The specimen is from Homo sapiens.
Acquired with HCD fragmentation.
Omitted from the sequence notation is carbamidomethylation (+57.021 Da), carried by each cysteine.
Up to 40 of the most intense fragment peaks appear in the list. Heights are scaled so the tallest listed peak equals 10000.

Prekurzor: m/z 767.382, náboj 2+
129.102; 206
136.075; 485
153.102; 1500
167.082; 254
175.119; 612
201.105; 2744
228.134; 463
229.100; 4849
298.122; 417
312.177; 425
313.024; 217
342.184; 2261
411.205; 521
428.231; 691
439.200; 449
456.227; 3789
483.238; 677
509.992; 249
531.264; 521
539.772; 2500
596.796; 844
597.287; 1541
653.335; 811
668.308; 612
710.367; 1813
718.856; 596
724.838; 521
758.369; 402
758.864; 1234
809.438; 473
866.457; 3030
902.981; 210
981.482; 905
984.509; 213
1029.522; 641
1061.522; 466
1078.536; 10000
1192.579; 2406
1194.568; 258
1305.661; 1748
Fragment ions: y1 175.119, a2 201.105, LN internal 228.134, b2 229.100, y2 312.177, b3 342.184, a4 428.231, b4-NH3 439.200, b4 456.227, y4 483.238, y10-NH3(2+) 531.264, y10(2+) 539.772, y11(2+) 596.796, y5 597.287, y12(2+) 653.335, b6 668.308, y6 710.367, y13(2+) 718.856, precursor-H2O(2+) 758.369, precursor-NH3(2+) 758.864, y7 809.438, y8 866.457, y9 981.482, y10 1078.536, y11 1192.579, y12 1305.661
Candidates:
- PMLNPDGVINGNHR: 0.99
Mods: none
Molecular formula: C64H104N22O20S
Theoretical neutral mass: 1532.7518 Da
Bonds covered: 12 of 13
Neutral mass: 1532.749 Da